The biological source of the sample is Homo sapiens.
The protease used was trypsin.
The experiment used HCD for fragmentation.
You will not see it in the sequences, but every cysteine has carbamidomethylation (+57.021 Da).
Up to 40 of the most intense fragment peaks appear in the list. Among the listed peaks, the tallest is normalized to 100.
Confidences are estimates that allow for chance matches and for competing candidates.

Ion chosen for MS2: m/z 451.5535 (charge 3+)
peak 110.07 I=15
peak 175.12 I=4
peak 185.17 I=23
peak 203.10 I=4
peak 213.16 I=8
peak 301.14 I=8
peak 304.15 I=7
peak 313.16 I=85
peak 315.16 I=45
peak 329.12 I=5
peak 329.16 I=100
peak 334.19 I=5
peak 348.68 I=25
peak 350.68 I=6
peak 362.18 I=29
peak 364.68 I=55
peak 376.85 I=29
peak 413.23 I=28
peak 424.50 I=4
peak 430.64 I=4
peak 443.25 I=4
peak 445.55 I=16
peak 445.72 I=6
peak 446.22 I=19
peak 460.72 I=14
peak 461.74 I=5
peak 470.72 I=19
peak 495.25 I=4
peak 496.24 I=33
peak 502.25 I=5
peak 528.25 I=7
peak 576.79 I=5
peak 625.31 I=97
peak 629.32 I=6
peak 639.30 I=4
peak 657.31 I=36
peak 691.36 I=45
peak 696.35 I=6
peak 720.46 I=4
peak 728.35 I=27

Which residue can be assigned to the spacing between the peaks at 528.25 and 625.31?
The gap equals 97.06 and corresponds to proline (P), which has a residue mass of 97.05.

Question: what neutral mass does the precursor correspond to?
Applying (m/z − 1.00728) × 3 yields 1351.639 Da.

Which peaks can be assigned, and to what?
y1 +R = 175.12; y3 +HT = 413.23; y4 +D = 528.25; y5 +P = 625.31; y5^2 = 313.16; y6 +A = 696.35; y6^2 = 348.68; y8^2 +SH = 460.72; y9^2 +A = 496.24; y10^3 +H = 376.85; b3 +(pyro)-QLH = 362.18; b6 +ASH = 657.31; b6^2 = 329.16; b7 +A = 728.35; b7^2 = 364.68; b9^2 +PD = 470.72; y5-18^2 = 304.15; b5-18 = 502.25; b6-18 = 639.30; a3 = 334.19; a6 = 629.32; parent-18^3 = 445.55; immonium H = 110.07

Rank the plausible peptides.
  (pyro)-QLHASHAPDHTR, 0.99